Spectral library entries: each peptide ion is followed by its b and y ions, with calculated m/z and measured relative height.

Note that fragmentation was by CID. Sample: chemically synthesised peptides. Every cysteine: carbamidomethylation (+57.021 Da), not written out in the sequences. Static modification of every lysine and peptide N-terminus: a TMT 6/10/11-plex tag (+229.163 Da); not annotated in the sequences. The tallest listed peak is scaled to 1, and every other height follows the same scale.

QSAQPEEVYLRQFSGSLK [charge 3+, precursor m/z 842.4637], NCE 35
288.700, 0.049 <y3^2>
358.229, 0.146 <b1>
376.276, 0.488 <y1>
445.261, 0.146 <b2>
489.360, 0.098 <y2>
498.290, 0.049 <y7^2>
516.298, 0.171 <b3>
576.392, 0.122 <y3>
632.882, 0.049 <y9^2>
633.413, 0.171 <y4>
644.357, 0.610 <b4>
714.414, 0.122 <y10^2>
720.445, 0.244 <y5>
741.409, 0.122 <b5>
763.948, 0.732 <y11^2>
765.909, 0.268 <b11^2>
828.470, 1.000 <y12^2>
829.939, 0.342 <b12^2>
867.514, 0.146 <y6>
870.452, 0.244 <b6>
892.991, 0.171 <y13^2>
903.473, 0.122 <b13^2>
941.517, 0.902 <y14^2>
946.989, 0.146 <b14^2>
975.500, 0.098 <b15^2>
995.572, 0.195 <y7>
999.494, 0.244 <b7>
1005.547, 0.219 <y15^2>
1019.016, 0.098 <b16^2>
1041.065, 0.268 <y16^2>
1075.558, 0.219 <b17^2>
1084.581, 0.610 <y17^2>
1098.563, 0.439 <b8>
1151.673, 0.073 <y8>
1261.626, 0.073 <b9>
1374.710, 0.024 <b10>
1526.889, 0.244 <y11>
1530.811, 0.195 <b11>
1882.027, 0.024 <y14>

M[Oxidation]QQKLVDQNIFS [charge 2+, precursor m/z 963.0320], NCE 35
601.870, 0.100 <b6^2>
608.304, 0.050 <y5>
659.384, 0.750 <b7^2>
723.331, 0.150 <y6>
780.434, 0.600 <b9^2>
836.976, 1.000 <b10^2>
910.511, 0.850 <b11^2>
1202.733, 0.100 <b6>
1317.760, 0.200 <b7>

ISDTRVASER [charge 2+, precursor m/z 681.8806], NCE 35
343.254, 0.060 <b1>
401.735, 0.010 <b5^2>
409.728, 0.120 <y7^2>
430.286, 0.040 <b2>
462.231, 0.020 <y4>
486.787, 0.010 <b7^2>
510.757, 0.020 <y9^2>
530.303, 0.020 <b8^2>
545.313, 1.000 <b3>
561.299, 0.060 <y5>
594.825, 0.180 <b9^2>
646.361, 0.030 <b4>
717.400, 0.010 <y6>
802.462, 0.060 <b5>
818.448, 0.510 <y7>
933.475, 0.020 <y8>
972.568, 0.010 <b7>
1020.507, 0.030 <y9>
1059.600, 0.020 <b8>
1188.642, 0.250 <b9>

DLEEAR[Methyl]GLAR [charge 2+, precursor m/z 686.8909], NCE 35
329.211, 0.030 <y6^2>
345.197, 0.110 <b1>
416.262, 0.060 <y4>
458.281, 0.030 <b2>
479.264, 0.020 <b6^2>
514.796, 1.000 <y9^2>
564.317, 0.020 <b8^2>
586.378, 0.010 <y5>
587.324, 0.120 <b3>
599.835, 0.130 <b9^2>
657.415, 0.370 <y6>
716.366, 0.170 <b4>
786.458, 0.060 <y7>
787.404, 0.050 <b5>
957.520, 0.020 <b6>
1028.585, 0.080 <y9>
1127.626, 0.010 <b8>
1198.663, 0.070 <b9>

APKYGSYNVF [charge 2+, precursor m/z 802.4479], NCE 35
301.207, 0.060 <b1>
488.305, 0.020 <b5^2>
531.821, 0.050 <b6^2>
613.353, 0.100 <b7^2>
652.348, 0.020 <y9^2>
670.374, 1.000 <b8^2>
719.908, 0.450 <b9^2>
755.518, 0.020 <b3>
918.581, 0.020 <b4>
1062.635, 0.010 <b6>
1225.698, 0.010 <b7>
1303.688, 0.180 <y9>

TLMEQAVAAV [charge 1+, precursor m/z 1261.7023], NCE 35
444.302, 0.030 <b2>
575.342, 0.050 <b3>
704.385, 0.120 <b4>
832.444, 0.200 <b5>
903.481, 0.510 <b6>
1002.549, 0.960 <b7>
1073.586, 0.840 <b8>
1144.623, 1.000 <b9>

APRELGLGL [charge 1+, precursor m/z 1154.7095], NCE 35
398.260, 0.010 <b2>
554.361, 0.230 <b3>
683.404, 0.270 <b4>
757.457, 0.030 <y7>
796.488, 0.140 <b5>
853.509, 0.130 <b6>
854.509, 1.000 <y8>
966.593, 0.190 <b7>
1023.615, 0.430 <b8>

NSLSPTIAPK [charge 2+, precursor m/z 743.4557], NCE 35
344.213, 0.060 <b1>
376.276, 0.160 <y1>
431.245, 0.150 <b2>
473.328, 1.000 <y2>
544.366, 0.670 <y3>
631.361, 0.650 <b4>
657.450, 0.070 <y4>
728.414, 0.040 <b5>
758.497, 0.040 <y5>
829.462, 0.110 <b6>
855.550, 0.530 <y6>
942.582, 0.590 <y7>
1013.583, 0.610 <b8>
1055.666, 0.050 <y8>
1110.636, 0.020 <b9>
1142.698, 0.070 <y9>

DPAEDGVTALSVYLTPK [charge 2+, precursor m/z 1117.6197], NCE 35
345.197, 0.210 <b1>
376.276, 0.170 <y1>
442.250, 0.020 <b2>
473.328, 1.000 <y2>
513.287, 0.060 <b3>
574.376, 0.290 <y3>
575.358, 0.040 <y8^2>
642.330, 0.150 <b4>
687.460, 0.150 <y4>
739.445, 0.020 <y12^2>
757.357, 0.800 <b5>
814.378, 0.130 <b6>
850.524, 0.390 <y5>
913.446, 0.290 <b7>
945.525, 0.030 <y16^2>
949.592, 0.120 <y6>
1014.494, 0.130 <b8>
1036.624, 0.290 <y7>
1085.531, 0.430 <b9>
1149.708, 0.140 <y8>
1198.615, 0.350 <b10>
1220.745, 0.120 <y9>
1285.647, 0.170 <b11>
1321.793, 0.230 <y10>
1384.716, 0.140 <b12>
1420.861, 0.030 <y11>
1477.883, 0.550 <y12>
1547.779, 0.250 <b13>
1592.910, 0.100 <y13>
1660.863, 0.300 <b14>
1721.952, 0.030 <y14>
1761.911, 0.410 <b15>
1858.964, 0.010 <b16>
1890.042, 0.280 <y16>

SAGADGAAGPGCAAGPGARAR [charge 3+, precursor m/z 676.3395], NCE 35
314.188, 0.020 <y6^2>
317.202, 0.020 <b1>
342.699, 0.020 <y7^2>
378.217, 0.020 <y8^2>
388.239, 0.020 <b2>
402.257, 0.010 <y3>
413.736, 0.030 <y9^2>
445.261, 0.030 <b3>
493.751, 0.010 <y10^2>
516.298, 0.030 <b4>
530.316, 0.020 <y5>
570.788, 0.080 <y12^2>
599.299, 0.090 <y13^2>
627.369, 0.100 <y6>
631.325, 0.450 <b5>
634.817, 0.110 <y14^2>
684.390, 0.030 <y7>
688.346, 0.040 <b6>
698.847, 1.000 <y16^2>
755.427, 0.020 <y8>
756.360, 0.060 <y17^2>
759.383, 0.100 <b7>
791.879, 0.030 <y18^2>
820.390, 0.050 <y19^2>
826.464, 0.020 <y9>
830.421, 0.120 <b8>
855.908, 0.080 <y20^2>
887.442, 0.120 <b9>
891.431, 0.080 <b19^2>
926.950, 0.100 <b20^2>
984.495, 0.020 <b10>

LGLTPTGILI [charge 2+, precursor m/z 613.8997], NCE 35
245.186, 0.342 <y2>
343.254, 0.024 <b1>
513.360, 0.317 <b3>
714.440, 0.073 <y7>
812.508, 0.024 <b6>
869.529, 0.098 <b7>
982.613, 1.000 <b8>
1095.698, 0.049 <b9>

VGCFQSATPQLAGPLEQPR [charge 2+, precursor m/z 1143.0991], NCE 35
329.239, 0.056 <b1>
386.260, 0.044 <b2>
400.230, 0.133 <y3>
529.273, 0.044 <y4>
546.291, 0.111 <b3>
603.336, 0.022 <y11^2>
642.357, 0.022 <y5>
653.859, 0.022 <y12^2>
693.359, 0.089 <b4>
732.894, 0.078 <y14^2>
739.410, 0.144 <y6>
796.431, 0.411 <y7>
796.923, 0.355 <y15^2>
821.418, 0.256 <b5>
867.468, 0.267 <y8>
870.457, 0.022 <y16^2>
908.450, 0.211 <b6>
950.473, 0.022 <y17^2>
979.487, 0.355 <b7>
980.552, 0.367 <y9>
1080.535, 1.000 <b8>
1108.611, 0.122 <y10>
1205.664, 0.678 <y11>
1305.646, 0.111 <b10>
1306.711, 0.422 <y12>
1377.749, 0.111 <y13>
1418.730, 0.156 <b11>
1464.781, 0.167 <y14>
1489.767, 0.211 <b12>
1546.789, 0.100 <b13>
1592.839, 0.044 <y15>
1739.907, 0.044 <y16>
1885.968, 0.022 <b16>
1956.960, 0.156 <y18>